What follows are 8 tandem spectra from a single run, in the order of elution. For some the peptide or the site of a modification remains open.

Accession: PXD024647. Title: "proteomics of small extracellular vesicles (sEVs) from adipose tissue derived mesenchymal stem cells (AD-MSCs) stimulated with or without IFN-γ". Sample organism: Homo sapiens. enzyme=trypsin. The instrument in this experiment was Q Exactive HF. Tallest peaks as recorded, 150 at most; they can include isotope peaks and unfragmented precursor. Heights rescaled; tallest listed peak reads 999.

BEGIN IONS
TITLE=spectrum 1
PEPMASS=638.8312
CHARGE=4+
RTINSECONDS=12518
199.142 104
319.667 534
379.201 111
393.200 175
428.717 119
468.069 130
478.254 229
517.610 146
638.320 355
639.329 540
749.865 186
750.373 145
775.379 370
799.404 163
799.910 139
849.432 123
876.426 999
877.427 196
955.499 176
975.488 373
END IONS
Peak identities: y8 775.379; y9 +T 876.426; y10 +V 975.488; y15^2 749.865; y16^2 +V 799.404; b6^2 319.667; b7^2 +F 393.200; b8^2 +A 428.717; b9 +V 955.499; b9^2 478.254; y15^2+i 750.373; y16^2+i 799.910; y9+i 877.427
Best candidate: S[Formyl]KGTVHFAVVITDGHVTGSPC[Carbamidomethyl]GGIK (confidence 0.15) or [Formyl]-SKGTVHFAVVITDGHVTGSPC[Carbamidomethyl]GGIK (confidence 0.10) or SKGT[Formyl]VHFAVVITDGHVTGSPC[Carbamidomethyl]GGIK (confidence 0.10) or something else (confidence 0.65)
These differ only in where the modification sits.
Precursor neutral mass: 2551.296 Da

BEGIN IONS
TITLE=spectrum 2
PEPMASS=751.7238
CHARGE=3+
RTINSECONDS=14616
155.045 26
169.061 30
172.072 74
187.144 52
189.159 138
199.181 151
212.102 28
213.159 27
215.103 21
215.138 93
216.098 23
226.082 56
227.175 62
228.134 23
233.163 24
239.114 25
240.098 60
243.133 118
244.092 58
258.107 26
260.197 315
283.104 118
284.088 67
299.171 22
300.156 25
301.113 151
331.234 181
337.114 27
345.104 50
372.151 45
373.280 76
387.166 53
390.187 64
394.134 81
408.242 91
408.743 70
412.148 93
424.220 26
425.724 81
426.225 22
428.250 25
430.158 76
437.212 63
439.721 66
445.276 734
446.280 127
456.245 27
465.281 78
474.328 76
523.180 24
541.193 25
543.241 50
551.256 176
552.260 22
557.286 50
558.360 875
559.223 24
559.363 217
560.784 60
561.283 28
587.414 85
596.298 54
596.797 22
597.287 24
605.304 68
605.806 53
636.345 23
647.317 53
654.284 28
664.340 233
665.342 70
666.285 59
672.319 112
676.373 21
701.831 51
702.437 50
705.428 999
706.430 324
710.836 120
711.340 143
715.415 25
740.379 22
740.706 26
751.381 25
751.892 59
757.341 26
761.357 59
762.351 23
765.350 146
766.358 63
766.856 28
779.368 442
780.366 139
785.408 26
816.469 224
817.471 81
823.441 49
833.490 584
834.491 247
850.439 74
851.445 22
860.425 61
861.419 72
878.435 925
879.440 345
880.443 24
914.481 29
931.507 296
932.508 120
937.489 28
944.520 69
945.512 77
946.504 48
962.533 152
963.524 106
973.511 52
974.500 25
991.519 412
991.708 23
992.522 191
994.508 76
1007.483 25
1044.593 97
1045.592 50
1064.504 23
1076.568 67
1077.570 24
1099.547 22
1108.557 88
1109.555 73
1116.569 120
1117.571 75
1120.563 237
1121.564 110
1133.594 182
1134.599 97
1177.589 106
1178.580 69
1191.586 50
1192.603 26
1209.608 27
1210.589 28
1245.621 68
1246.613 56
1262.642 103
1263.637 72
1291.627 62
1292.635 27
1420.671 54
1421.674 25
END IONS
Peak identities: y2 +IK 260.197; y6 850.439; y6^2 425.724; y7 +L 963.524; b2 +TL 215.138; b7 785.408; y7-H2O 945.512; y7-NH3 946.504; a2 187.144; y6^2+i 426.225; y6+i 851.445
Best candidate: TLLDIDNTRM[Oxidation]TLD[Carbamidomethyl]DFRIK (confidence 0.15) or TLLDIDNTRM[Oxidation]TLDD[Carbamidomethyl]FRIK (confidence 0.15) or something else (confidence 0.70)
These differ only in where the modification sits.
Precursor neutral mass: 2252.150 Da

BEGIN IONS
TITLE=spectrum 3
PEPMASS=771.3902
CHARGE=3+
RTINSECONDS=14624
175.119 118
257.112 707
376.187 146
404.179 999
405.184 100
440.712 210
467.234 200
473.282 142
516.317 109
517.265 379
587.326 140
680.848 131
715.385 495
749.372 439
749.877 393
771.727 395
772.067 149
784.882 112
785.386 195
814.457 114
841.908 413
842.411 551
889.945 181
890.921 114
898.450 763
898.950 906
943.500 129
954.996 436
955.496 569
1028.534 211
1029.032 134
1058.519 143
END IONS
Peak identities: y1 +R 175.119; y4 +AVQ 473.282; y5 +N 587.326; y6 +Q 715.385; y7 +V 814.457; y8 +E 943.500; y9 +D 1058.519; y12^2 +SSK 680.848; y13^2 +H 749.372; y14^2 +A 784.882; y15^2 +N 841.908; y16^2 +L 898.450; y17^2 +L 954.996; y18^2 +F 1028.534; b2 +[Formyl]-VE 257.112; b3 +F 404.179; b4 +L 517.265; y16-NH3^2 889.945; a3 376.187; b3+i 405.184; y13^2+i 749.877; y14^2+i 785.386; y15^2+i 842.411; y16^2+i 898.950; y17^2+i 955.496; y18^2+i 1029.032
Best candidate: [Formyl]-VEFLLNAHSSKDEVQNAVQR (confidence 0.85) or something else (confidence 0.15)
Molecular formula: C99H158N30O34
Precursor error: -3.0 ppm
Explained intensity: 88%
Precursor neutral mass: 2311.149 Da
Order taken from the database: V1-E2, S9-K11, A17-Q19

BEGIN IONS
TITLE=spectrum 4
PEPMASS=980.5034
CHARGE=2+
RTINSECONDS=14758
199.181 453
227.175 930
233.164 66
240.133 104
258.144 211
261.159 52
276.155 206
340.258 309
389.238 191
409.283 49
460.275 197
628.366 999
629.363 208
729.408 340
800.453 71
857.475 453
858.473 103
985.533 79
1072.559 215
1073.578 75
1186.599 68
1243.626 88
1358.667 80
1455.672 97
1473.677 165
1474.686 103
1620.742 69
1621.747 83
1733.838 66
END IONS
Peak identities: y2 +EK 276.155; y3 +I 389.238; y4 +A 460.275; y6 +PA 628.366; y7 +T 729.408; y8 +A 800.453; y9 +G 857.475; y10 +Q 985.533; y11 +S 1072.559; y12 +N 1186.599; y13 +G 1243.626; y14 +D 1358.667; y15 +S[Formyl] 1473.677; y16 +F 1620.742; y17 +L 1733.838; b2 +LL 227.175; b3 +L 340.258; y2-H2O 258.144; y15-H2O 1455.672; a2 199.181; internal LF-CO 233.164; internal PAA 240.133; internal LF 261.159; y6+i 629.363; y9+i 858.473; y15+i 1474.686; y16+i 1621.747
Best candidate: LLLFS[Formyl]DGNSQGATPAAIEK (confidence 0.90)
Molecular formula: C86H138N22O30
Precursor error: -1.4 ppm
Explained intensity: 98%
Precursor neutral mass: 1958.992 Da
Order taken from the database: P14-A15, E18-K19

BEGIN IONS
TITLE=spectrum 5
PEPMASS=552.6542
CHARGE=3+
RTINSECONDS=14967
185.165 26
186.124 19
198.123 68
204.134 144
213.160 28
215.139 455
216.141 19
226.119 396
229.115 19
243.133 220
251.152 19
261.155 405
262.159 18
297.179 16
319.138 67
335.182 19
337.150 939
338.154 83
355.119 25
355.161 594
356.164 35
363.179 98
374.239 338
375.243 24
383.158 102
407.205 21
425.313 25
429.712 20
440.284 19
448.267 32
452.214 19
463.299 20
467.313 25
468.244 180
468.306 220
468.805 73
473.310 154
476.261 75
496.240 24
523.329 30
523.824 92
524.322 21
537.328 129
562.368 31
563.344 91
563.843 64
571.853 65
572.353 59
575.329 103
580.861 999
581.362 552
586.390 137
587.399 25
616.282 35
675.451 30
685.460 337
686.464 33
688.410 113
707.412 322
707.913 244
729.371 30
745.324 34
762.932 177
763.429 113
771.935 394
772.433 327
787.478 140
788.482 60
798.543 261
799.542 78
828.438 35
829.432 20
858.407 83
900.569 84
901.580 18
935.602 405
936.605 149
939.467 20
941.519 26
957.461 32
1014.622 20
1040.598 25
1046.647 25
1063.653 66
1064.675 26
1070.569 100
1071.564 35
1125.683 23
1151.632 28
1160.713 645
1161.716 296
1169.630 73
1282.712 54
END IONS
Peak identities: y2 +GK 204.134; y3 +G 261.155; y4 +L 374.239; y5 +V 473.310; y6 +L 586.390; y7 +V 685.460; y8 +L 798.543; y9 +H 935.602; y9^2 468.306; y10 +Q 1063.653; y11 +P 1160.713; y11^2 580.861; y14^2 +D[Dehydrated]GV 707.412; y15^2 +E 771.935; b2 +IE 243.133; b5 +D[Dehydrated]GV 496.240; b8 +PQH 858.407; b8^2 429.712; b10 +LV 1070.569; b12 +LV 1282.712; y2-H2O 186.124; y10-NH3^2 523.824; y15-H2O^2 762.932; a2 215.139; a5 468.244; internal LV-CO 185.165; internal PQ-CO 198.123; internal LV 213.160; internal PQ 226.119; internal HL 251.152; internal PQH 363.179; internal ED[Dehydrated]GV 383.158; internal LVLV 425.313; internal HLVL 463.299; internal PQHL 476.261; internal PQHLV 575.329; internal PQHLVL 688.410; a2+i 216.141; y3+i 262.159; y4+i 375.243; y9^2+i 468.805; y10-NH3^2+i 524.322; y11^2+i 581.362; y6+i 587.399; y7+i 686.464; y14^2+i 707.913; y15-H2O^2+i 763.429; y15^2+i 772.433; y8+i 799.542; y9+i 936.605; b10+i 1071.564; y11+i 1161.716
Best candidate: IED[Dehydrated]GVPQHLVLVLGGK (confidence 0.85) or something else (confidence 0.15)
Molecular formula: C76H126N20O21
Precursor error: +0.1 ppm
Explained intensity: 75%
Precursor neutral mass: 1654.941 Da
Order taken from the database: D3-V5, G15-K16

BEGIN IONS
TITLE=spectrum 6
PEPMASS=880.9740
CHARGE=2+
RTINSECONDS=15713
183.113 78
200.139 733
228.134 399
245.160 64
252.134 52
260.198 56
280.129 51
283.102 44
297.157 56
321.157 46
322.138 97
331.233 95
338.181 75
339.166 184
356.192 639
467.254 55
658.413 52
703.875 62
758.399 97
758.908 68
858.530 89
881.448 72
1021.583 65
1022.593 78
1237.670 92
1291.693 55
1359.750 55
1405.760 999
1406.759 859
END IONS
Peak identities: y2 +IK 260.198; y3 +A 331.233; y6 +S[Formyl]LV 658.413; y8 +TV 858.530; y9 +Y 1021.583; y11 +SE 1237.670; y13 +PA 1405.760; b2 +NL 228.134; b3 +Q 356.192; y12-NH3 1291.693; y14-H2O^2 758.399; b3-H2O 338.181; b3-NH3 339.166; a2 200.139; internal QPA 297.157; y14-H2O^2+i 758.908; y9+i 1022.593; y13+i 1406.759
Best candidate: NLQPASEYTVS[Formyl]LVAIK (confidence 0.85) or something else (confidence 0.15)
Molecular formula: C79H129N19O26
Precursor error: -1.2 ppm
Explained intensity: 87%
Precursor neutral mass: 1759.933 Da
Order taken from the database: N1-L2, P4-A5, S6-E7, T9-V10, S11-V13, I15-K16

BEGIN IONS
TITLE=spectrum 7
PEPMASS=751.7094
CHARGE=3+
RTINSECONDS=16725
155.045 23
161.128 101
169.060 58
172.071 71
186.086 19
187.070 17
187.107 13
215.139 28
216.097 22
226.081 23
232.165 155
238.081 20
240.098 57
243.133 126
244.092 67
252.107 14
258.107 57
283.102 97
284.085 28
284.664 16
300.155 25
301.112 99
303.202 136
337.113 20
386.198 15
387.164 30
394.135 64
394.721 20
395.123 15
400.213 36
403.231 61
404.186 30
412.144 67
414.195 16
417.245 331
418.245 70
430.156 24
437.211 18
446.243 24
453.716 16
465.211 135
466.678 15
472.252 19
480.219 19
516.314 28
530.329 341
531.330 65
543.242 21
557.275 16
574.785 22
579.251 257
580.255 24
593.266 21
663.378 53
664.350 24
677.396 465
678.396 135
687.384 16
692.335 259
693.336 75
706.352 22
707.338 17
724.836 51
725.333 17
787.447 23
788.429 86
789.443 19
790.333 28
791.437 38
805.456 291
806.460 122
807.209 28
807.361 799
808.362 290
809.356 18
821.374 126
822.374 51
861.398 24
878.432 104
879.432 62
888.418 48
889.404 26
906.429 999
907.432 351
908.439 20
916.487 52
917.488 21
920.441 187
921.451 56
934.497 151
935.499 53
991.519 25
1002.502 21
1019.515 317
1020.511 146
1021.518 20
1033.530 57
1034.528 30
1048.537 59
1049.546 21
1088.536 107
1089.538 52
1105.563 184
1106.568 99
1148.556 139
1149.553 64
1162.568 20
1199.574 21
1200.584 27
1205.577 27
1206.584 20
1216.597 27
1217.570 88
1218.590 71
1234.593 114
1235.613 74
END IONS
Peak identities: y4 403.231; y5 +I 516.314; y6 +F 663.378; y7 +Q 791.437; b4 465.211; b5 +N 579.251; b6 +I 692.335; b7 +E 821.374; b8 +V 920.441; b9 +L 1033.530; b10 +E 1162.568; y4-NH3 386.198; y18-NH3^2 1019.515; a3 300.155; a4 437.211; b5+i 580.255; b6+i 693.336; b7+i 822.374; b8+i 921.451; b9+i 1034.528
Best candidate: [Formyl]-LGEHNIEVLEGNEQFINAAK (confidence 0.75) or something else (confidence 0.25)
Precursor neutral mass: 2252.106 Da

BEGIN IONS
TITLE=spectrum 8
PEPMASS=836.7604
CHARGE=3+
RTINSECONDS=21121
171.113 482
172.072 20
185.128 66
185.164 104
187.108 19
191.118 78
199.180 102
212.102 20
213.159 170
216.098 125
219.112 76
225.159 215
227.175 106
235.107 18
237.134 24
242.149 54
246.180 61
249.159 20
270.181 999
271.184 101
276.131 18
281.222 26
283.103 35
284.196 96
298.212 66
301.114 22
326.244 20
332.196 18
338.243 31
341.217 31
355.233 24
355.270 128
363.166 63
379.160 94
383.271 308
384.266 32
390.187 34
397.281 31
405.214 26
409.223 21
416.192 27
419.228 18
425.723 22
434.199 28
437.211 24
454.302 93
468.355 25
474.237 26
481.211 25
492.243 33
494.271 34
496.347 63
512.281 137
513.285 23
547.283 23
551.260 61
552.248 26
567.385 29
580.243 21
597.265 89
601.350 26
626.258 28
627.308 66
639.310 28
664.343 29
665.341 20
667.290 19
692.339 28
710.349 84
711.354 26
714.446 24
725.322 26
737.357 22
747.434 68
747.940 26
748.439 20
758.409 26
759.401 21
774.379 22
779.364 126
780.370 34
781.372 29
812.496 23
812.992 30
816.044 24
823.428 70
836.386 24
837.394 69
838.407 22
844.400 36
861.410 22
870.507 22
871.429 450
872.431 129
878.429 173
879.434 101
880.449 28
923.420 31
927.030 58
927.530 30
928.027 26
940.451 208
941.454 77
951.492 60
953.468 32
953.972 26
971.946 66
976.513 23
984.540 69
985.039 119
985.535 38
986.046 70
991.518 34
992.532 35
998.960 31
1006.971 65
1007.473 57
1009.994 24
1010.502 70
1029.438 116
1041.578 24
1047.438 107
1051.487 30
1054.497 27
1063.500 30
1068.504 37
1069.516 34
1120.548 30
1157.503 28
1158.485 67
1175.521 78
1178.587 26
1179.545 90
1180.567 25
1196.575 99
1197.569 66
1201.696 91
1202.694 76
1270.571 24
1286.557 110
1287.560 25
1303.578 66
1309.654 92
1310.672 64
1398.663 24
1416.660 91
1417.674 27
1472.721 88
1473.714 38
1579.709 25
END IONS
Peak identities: y2 +VK 246.180; y4 +EH 512.281; y5 +D 627.308; y6 +F 774.379; y8 +C[Carbamidomethyl]P[Oxidation] 1047.438; y9 +Q 1175.521; y10 +Q 1303.578; y11 +L 1416.660; y12 +Y 1579.709; y16^2 1006.971; y17^2 +I 1063.500; b2 +GL 171.113; b3 +V 270.181; b4 +L 383.271; b5 +I 496.347; b6 +A 567.385; b7 +F 714.446; y4-H2O 494.271; y8-H2O 1029.438; y9-H2O 1157.503; y9-NH3 1158.485; y10-NH3 1286.557; y11-H2O 1398.663; y17-H2O^2 1054.497; a4 355.270; a5 468.355; internal LIA 298.212; internal LVL 326.244; internal IAF 332.196; internal FSQ 363.166; internal SQY 379.160; internal VLIA 397.281; internal QYL 405.214; internal IAFS 419.228; internal AFSQ 434.199; internal SQYL 492.243; b3+i 271.184; y4+i 513.285; y16^2+i 1007.473; y10-NH3+i 1287.560; y11+i 1417.674
Best candidate: GLVLIAFSQYLQQC[Carbamidomethyl]P[Oxidation]FDEHVK (confidence 0.55) or something else (confidence 0.45)
Precursor neutral mass: 2507.259 Da